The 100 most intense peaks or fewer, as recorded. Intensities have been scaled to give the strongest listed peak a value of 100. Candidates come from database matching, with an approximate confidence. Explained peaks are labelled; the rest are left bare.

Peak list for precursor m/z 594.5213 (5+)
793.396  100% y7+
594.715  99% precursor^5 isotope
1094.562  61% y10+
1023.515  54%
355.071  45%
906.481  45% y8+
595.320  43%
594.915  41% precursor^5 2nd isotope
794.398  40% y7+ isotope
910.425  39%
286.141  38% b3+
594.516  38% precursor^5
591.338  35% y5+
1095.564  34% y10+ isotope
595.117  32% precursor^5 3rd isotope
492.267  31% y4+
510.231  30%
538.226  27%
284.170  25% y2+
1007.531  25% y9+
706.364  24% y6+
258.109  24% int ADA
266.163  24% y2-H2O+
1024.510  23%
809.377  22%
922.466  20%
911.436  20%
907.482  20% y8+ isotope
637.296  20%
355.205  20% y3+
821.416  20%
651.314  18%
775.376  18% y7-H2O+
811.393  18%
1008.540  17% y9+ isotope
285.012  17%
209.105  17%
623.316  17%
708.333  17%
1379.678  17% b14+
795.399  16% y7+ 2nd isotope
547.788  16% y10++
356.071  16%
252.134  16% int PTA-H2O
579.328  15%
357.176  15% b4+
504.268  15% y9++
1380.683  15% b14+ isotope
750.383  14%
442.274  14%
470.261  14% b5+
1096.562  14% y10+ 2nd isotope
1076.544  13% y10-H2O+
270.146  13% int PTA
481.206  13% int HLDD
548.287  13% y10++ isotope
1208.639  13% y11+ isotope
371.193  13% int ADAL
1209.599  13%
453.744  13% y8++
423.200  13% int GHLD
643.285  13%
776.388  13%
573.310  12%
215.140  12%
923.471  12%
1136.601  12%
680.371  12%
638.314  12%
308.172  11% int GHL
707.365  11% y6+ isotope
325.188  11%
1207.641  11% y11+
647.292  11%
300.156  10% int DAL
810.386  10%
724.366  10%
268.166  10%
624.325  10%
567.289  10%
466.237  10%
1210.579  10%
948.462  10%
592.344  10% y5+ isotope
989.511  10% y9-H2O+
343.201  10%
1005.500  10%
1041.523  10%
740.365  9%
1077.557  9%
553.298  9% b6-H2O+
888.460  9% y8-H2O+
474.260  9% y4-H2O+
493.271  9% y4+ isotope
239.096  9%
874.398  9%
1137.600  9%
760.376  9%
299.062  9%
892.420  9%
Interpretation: VADALTTAVGHLDDLPTALSTLSDVHAHK
Confidence: 0.99
Also possible: nothing close
Modified residues: none; Molecular formula: C129H210N36O44; Matched intensity: 57%; Bonds covered: 14 of 28; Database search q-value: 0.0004; Residues the ladder does not order: V1-D3, T6-D14, L15-A18, H28-K29

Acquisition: Species in the dataset: Rattus norvegicus and Cavia porcellus. Sample conditions: run type: fraction series; material: cochlea (whole tissue); health: healthy; extract: SDS-PAGE in-gel trypsin digest; fraction: gel slice 3. The protease here was trypsin. Fragmentation was carried out by HCD, with Q Exactive as the instrument.